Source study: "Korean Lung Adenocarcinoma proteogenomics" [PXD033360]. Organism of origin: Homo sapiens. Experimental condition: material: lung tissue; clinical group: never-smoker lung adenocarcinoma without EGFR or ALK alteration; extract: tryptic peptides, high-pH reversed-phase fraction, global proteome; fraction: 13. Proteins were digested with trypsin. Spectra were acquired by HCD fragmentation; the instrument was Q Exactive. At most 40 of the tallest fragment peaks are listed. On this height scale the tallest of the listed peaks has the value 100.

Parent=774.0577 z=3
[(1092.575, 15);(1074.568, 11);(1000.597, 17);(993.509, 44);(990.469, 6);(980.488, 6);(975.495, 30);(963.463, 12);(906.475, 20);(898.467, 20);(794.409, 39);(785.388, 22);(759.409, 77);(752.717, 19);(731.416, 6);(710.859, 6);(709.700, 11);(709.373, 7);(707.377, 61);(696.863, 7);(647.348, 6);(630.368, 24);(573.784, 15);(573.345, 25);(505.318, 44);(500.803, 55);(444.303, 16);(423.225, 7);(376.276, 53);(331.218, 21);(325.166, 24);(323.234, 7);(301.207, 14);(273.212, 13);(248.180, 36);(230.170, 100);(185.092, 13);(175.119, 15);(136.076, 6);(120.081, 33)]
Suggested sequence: (tmt)-TLEGEFSVTM(ox)WSSDEK(tmt) [high, 90%]
Modifications: a TMT 6/10/11-plex tag on the N-terminus, oxidation on M10 and a TMT 6/10/11-plex tag on K16 | Calculated mass: 2319.1346 Da | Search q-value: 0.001 | Organism: Homo sapiens | Order not fixed by the main ion series: T9-M10, S13-D14
Peaks accounted for:
m/z 376.276: y1
m/z 505.318: y2
m/z 707.377: y4
m/z 794.409: y5
m/z 980.488: y6
m/z 331.218: b1
m/z 444.303: b2
m/z 573.345: b3
m/z 630.368: b4
m/z 759.409: b5
m/z 906.475: b6
m/z 993.509: b7
m/z 1092.575: b8
m/z 963.463: y6-NH3
m/z 975.495: b7-H2O
m/z 1074.568: b8-H2O
m/z 731.416: a5
m/z 752.717: precursor-CH4SO+++
m/z 120.081: imm. F
m/z 230.170: cleaved tag